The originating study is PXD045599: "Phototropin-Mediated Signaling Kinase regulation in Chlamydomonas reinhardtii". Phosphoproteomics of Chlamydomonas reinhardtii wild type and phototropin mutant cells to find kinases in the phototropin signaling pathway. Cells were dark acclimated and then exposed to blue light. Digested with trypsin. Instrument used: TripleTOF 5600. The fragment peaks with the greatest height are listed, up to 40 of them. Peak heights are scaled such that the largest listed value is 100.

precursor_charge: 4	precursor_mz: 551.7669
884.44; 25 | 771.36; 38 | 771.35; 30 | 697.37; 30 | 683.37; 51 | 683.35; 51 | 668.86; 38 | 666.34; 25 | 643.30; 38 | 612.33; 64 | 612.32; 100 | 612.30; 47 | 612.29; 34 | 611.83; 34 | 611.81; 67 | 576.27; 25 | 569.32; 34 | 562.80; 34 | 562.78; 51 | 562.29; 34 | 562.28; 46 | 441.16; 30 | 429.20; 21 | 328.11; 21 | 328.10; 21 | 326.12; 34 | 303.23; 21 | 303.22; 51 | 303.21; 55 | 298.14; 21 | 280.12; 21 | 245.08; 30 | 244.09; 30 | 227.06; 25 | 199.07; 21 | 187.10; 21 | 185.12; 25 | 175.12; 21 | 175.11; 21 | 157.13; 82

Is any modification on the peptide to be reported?
Yes, it is modified: phosphorylation on T11.

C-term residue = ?
Arginine (R)

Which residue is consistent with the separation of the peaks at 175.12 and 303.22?
For a gap of 128.10, the match is lysine (K), with residue mass 128.09.

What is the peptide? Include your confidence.
ALEDVDAGLVT(ph)DEINHEKR
Probability correct: 99%

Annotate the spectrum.
175.12: y1, 303.22: y2, 569.32: y4, 683.35: y5, 429.20: b4, 643.30: b6, 771.35: b8, 884.44: b9, 666.34: y5-NH3, 562.28: y9-H3PO4²⁺, 611.81: y10-H3PO4²⁺, 157.13: a2, 562.78: y9-H3PO4²⁺+i

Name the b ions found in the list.
b4, b6, b8 and b9.